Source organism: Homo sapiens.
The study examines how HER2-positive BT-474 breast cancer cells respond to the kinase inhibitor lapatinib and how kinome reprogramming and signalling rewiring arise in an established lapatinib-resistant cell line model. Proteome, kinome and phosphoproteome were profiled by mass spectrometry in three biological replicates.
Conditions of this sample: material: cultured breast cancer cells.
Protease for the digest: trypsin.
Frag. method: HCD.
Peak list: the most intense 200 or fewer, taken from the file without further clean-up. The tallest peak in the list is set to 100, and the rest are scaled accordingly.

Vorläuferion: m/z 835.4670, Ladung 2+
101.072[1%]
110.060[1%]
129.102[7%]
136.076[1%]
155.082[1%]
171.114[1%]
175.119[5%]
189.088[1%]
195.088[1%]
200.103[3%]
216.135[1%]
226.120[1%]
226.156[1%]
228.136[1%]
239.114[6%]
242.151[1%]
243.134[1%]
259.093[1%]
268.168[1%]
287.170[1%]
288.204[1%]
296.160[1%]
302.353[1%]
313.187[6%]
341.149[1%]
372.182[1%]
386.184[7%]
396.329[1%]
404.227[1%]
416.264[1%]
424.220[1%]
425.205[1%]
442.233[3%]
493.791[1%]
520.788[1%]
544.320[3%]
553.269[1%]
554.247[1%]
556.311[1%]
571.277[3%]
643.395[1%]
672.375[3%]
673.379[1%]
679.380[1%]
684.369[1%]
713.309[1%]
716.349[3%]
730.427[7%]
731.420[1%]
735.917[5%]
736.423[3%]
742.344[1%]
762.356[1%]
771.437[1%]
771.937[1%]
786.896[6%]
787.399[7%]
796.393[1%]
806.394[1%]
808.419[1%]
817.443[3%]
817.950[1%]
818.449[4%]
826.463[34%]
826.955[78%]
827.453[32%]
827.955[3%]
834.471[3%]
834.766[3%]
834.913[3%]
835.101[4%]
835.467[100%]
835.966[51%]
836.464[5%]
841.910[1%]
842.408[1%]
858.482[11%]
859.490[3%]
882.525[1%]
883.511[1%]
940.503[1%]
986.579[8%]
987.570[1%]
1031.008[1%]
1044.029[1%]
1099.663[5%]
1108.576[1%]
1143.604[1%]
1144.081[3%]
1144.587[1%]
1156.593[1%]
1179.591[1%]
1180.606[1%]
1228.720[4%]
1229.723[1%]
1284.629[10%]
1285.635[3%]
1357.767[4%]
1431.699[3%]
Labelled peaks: 101.07 = a1; 175.12 = y1; 200.10 = b2; 228.14 = internal VQ; 242.15 = internal QL; 243.13 = internal LE; 259.09 = internal EE; 288.20 = y2; 296.16 = b3-17; 313.19 = b3; 416.26 = y3; 424.22 = b4-18; 425.21 = b4-17; 442.23 = b4; 493.79 = y8^2+; 544.32 = y4; 553.27 = b5-18; 554.25 = b5-17; 571.28 = b5; 643.40 = y5; 679.38 = y11^2+; 684.37 = b6; 730.43 = y6; 735.92 = y12^2+; 736.42 = y12^2+ 13C; 771.44 = y13^2+; 771.94 = y13^2+ 13C; 826.46 = prec-18^2+; 826.96 = prec-17^2+; 827.45 = prec-17^2+ 13C; 827.96 = prec-17^2+ 13C2; 835.47 = prec^2+; 835.97 = prec^2+ 13C; 836.46 = prec^2+ 13C2; 858.48 = y7; 859.49 = y7 13C; 940.50 = b8; 986.58 = y8; 1099.66 = y9; 1228.72 = y10; 1229.72 = y10 13C; 1357.77 = y11
Proposed sequence: QALEELKQSVQQLR
Conf.: 99%
Competing matches: none
PTMs: none | Molecular formula: C71H124N22O24 | Calculated monoisotopic mass: 1668.9159 Da | Bonds covered: 13 of 13 | From protein: Tyrosine-protein kinase Fer (FER, P16591) | Location: 358-371 | Organism: Homo sapiens | Stretches of unproven order: none